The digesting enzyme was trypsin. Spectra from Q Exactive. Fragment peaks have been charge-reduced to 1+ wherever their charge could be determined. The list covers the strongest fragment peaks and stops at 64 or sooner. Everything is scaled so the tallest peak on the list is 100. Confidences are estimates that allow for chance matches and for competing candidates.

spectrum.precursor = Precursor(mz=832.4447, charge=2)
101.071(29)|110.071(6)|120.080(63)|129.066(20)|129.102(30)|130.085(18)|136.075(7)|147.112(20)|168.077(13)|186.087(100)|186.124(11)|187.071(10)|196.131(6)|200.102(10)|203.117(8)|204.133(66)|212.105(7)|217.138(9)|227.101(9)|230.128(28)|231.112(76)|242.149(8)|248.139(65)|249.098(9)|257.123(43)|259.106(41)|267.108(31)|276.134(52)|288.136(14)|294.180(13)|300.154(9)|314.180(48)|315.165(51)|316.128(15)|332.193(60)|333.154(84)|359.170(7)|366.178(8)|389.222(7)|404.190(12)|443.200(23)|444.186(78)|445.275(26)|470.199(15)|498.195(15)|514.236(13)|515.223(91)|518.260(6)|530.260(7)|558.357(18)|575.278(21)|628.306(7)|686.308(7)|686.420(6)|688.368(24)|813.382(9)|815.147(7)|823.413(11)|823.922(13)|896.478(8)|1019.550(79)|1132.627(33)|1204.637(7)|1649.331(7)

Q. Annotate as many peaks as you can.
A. [(147.11, "y1"), (204.13, "y2"), (332.19, "y3"), (445.28, "y4"), (558.36, "y5"), (686.42, "y6"), (1019.55, "y9"), (1132.63, "y10"), (276.13, "b2"), (333.15, "b3"), (129.10, "y1-H2O"), (130.09, "y1-NH3"), (186.12, "y2-H2O"), (314.18, "y3-H2O"), (315.17, "y3-NH3"), (259.11, "b2-NH3"), (316.13, "b3-NH3"), (443.20, "b4-H2O"), (444.19, "b4-NH3"), (514.24, "b5-H2O"), (515.22, "b5-NH3"), (628.31, "b6-NH3"), (813.38, "b8-H2O"), (101.07, "a1"), (248.14, "a2"), (823.92, "parent-NH3++"), (186.09, "int(GQ)"), (187.07, "int(GE)"), (200.10, "int(QA)"), (242.15, "int(QL)"), (257.12, "int(GQA)"), (300.15, "int(IGE)"), (404.19, "int(FGQA)"), (518.26, "int(EFQL)"), (120.08, "immonium F")]

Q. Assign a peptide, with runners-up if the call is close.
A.
* QFGQAIGEFQLIQGK 99%

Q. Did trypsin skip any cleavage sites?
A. Zero.